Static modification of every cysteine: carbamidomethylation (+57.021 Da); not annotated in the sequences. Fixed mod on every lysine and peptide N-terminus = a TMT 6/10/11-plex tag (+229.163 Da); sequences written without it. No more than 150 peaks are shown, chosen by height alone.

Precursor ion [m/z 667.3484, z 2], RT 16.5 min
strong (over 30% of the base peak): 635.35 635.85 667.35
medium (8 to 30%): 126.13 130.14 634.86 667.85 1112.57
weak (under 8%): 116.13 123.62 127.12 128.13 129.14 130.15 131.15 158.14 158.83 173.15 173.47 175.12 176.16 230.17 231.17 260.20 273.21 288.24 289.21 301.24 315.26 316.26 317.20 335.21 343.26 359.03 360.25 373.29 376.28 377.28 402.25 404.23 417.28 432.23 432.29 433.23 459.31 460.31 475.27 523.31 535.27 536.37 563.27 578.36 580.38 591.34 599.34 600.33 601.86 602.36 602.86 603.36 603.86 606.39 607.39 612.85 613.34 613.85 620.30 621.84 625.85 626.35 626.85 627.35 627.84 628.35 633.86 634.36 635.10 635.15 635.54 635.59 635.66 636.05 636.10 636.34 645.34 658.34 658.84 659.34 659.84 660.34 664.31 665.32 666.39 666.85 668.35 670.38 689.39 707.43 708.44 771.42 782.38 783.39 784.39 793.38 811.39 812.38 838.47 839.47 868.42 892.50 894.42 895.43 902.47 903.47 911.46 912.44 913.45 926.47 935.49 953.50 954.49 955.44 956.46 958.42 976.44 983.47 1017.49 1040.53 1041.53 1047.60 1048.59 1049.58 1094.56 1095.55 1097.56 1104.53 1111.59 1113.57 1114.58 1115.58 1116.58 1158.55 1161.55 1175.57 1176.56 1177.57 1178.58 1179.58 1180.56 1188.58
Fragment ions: 376.28 y(1) +K, 523.31 y(2) +M[Oxidation], 670.38 y(3) +F, 771.42 y(4) +T, 902.47 y(5) +M, 1017.49 y(6) +D, 317.20 b(1) +S, 432.23 b(2) +D, 563.27 b(3) +M, 664.31 b(4) +T, 811.39 b(5) +F, 958.42 b(6) +M[Oxidation], 459.31 y(2)-CH4SO, 606.39 y(3)-CH4SO, 707.43 y(4)-CH4SO, 838.47 y(5)-CH4SO, 953.50 y(6)-CH4SO, 793.38 b(5)-H2O, 894.42 b(6)-CH4SO, 289.21 a(1), 404.23 a(2), 535.27 a(3), 783.39 a(5), 635.35 p-CH4SO(2+), 658.34 p-H2O(2+), 667.35 p(2+), 230.17 whole tag, 126.13 reporter ion, 127.12 reporter ion, 128.13 reporter ion, 129.14 reporter ion, 130.14 reporter ion, 131.15 reporter ion, 231.17 whole tag 13C, 377.28 y(1) 13C, 433.23 b(2) 13C, 607.39 y(3)-CH4SO 13C, 658.84 p-H2O(2+) 13C, 665.32 b(4) 13C, 667.85 p(2+) 13C, 668.35 p(2+) 13C2, 708.44 y(4)-CH4SO 13C, 784.39 a(5) 13C, 812.38 b(5) 13C, 839.47 y(5)-CH4SO 13C, 895.43 b(6)-CH4SO 13C
Hits:
1. SDMTFM[Oxidation]K	0.90
Chemical formula: C52[13C]8H98N10[15N]2O17S2
Error: -0.1 ppm
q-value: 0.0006
Organism: Chlamydomonas reinhardtii

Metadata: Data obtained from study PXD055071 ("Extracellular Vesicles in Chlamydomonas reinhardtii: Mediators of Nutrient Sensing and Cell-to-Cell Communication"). The origin of the sample is Chlamydomonas reinhardtii. Sample conditions: material: extracellular vesicles from culture medium. The peptides result from digestion with trypsin. MS/MS on Orbitrap Fusion, fragmentation by HCD.